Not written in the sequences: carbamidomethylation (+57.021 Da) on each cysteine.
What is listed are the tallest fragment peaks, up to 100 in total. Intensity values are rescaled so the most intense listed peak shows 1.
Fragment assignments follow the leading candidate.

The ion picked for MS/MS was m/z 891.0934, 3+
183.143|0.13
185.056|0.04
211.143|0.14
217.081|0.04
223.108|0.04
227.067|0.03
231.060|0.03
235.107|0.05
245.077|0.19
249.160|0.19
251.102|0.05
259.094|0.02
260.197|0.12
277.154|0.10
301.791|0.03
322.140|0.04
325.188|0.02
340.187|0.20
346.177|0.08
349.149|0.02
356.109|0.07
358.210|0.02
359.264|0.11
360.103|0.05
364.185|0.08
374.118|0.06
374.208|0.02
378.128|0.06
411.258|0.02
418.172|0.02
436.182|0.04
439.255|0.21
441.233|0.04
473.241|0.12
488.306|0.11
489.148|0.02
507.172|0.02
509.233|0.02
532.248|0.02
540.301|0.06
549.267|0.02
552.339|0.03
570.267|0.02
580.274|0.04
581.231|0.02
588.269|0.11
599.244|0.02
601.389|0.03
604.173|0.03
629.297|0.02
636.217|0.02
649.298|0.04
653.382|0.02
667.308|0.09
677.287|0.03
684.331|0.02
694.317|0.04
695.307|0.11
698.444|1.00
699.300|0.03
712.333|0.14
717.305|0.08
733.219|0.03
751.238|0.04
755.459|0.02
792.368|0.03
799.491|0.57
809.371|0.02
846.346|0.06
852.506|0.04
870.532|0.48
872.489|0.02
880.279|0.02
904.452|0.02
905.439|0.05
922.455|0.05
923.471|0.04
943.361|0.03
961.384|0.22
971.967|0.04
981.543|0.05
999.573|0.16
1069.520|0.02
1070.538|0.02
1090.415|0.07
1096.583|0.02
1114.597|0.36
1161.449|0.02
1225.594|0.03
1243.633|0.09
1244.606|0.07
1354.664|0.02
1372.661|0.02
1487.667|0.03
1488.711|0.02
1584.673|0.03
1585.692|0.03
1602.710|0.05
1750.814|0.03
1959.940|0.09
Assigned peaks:
260.20	y2
359.26	y3
488.31	y4
601.39	y5
698.44	y6
799.49	y7
870.53	y8
999.57	y9
1114.60	y10
1243.63	y11
1372.66	y12
1602.71	y14
1959.94	y17
277.15	b2
364.19	b3
712.33	b6
809.37	b7
922.46	b8
1069.52	b9
852.51	y8-H2O
981.54	y9-H2O
1096.58	y10-H2O
1354.66	y12-H2O
1585.69	y14-NH3
971.97	y17-NH3^2
346.18	b3-H2O
509.23	b4-H2O
580.27	b5-H2O
694.32	b6-H2O
695.31	b6-NH3
792.37	b7-NH3
904.45	b8-H2O
905.44	b8-NH3
249.16	a2
684.33	a6
211.14	int PL
217.08	int DE-CO
223.11	int SY-CO
227.07	int DE-H2O
231.06	int DD
235.11	int YA
245.08	int DE
251.10	int SY
259.09	int EE
322.14	int SYA
325.19	int NPL
340.19	int PIE
349.15	int YAN
356.11	int DEE-H2O
358.21	int PLF
360.10	int DDE
374.12	int DEE
378.13	int FDD
436.18	int SYAN
439.26	int PIEV
441.23	int TPIE
473.24	int PLFD
489.15	int DDEE
507.17	int FDDE
552.34	int PIEVL
588.27	int PLFDD
717.31	int PLFDDE
What it could be:
#1 YLSYANPLFDDEEDEATPIEVLK (confident, 99%)
Error: -0.2 ppm
Share of listed intensity explained: 81%
Neutral mass: 2670.258 Da

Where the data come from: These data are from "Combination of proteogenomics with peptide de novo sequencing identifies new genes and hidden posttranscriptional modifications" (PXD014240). The biological source of the sample is Sordaria macrospora. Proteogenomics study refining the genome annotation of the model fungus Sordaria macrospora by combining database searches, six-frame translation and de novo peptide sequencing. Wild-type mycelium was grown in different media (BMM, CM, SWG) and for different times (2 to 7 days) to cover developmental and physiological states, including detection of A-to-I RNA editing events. Conditions of this sample: strain: R19027 (wild type); genotype: wild type; genome: PRJNA391581; material: mycelium; time: 7 days; medium: BMM liquid medium; method: trypsin digestion, pH 8. Proteins were subjected to digestion with trypsin.